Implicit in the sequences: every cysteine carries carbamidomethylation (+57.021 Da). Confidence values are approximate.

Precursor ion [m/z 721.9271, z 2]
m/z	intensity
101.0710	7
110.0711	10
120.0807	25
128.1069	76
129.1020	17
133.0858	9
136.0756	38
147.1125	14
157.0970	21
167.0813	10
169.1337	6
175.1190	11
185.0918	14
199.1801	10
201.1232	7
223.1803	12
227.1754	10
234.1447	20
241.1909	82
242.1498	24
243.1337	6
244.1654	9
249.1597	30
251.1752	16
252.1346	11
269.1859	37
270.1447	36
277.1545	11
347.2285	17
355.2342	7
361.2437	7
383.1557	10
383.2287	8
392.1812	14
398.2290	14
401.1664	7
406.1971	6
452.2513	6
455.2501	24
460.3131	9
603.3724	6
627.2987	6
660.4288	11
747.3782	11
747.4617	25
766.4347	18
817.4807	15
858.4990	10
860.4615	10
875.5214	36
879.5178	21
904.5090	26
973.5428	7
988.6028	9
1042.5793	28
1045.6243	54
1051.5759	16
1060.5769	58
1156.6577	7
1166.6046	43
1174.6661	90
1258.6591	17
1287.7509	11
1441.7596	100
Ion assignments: y11 (1174.67), a2 (241.19), a1 (128.11), y10 (1045.62), b2 (269.19), y8 (875.52), y7 (747.46), int. LQ (242.15), b4 (455.25), y2 (234.14), y1-H2O (129.10), y3 (347.23), b2-H2O (251.18), y1 (147.11), b3 (398.23), y6 (660.43), y12 (1287.75), int. LI-CO (199.18), y8-NH3 (858.50), int. LI (227.18), y4 (460.31), y9 (988.60), int. SL (201.12), y11-H2O (1156.66), Imm-Q (101.07), int. LE (243.13)
Rank 1: [+42.0106]-LLEGLQSSLIISK
How sure: medium

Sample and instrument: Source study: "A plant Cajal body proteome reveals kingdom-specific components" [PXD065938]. Taxonomy: Nicotiana benthamiana. The study isolates plant Cajal bodies from Nicotiana benthamiana leaves by fluorescence-activated nuclei and particle sorting of coilin-GFP-labelled particles and profiles them by label-free proteomics against nuclear input and negative-control samples. TurboID proximity labelling with Cajal body proteins as baits, against free TurboID, complements the isolated proteome. The deposited runs are search-engine peak list partitions, each pooling spectra from all samples of one experiment. The sample: material: leaf nuclear fractions and isolated Cajal bodies; extract: fluorescence-activated sorted nuclei and particles, crosslink reversed; method: label-free, Orbitrap Exploris 480, top20 HCD; pooled peak list. Cleaved with trypsin. Charge deconvolution was applied to those fragments whose charge was readable.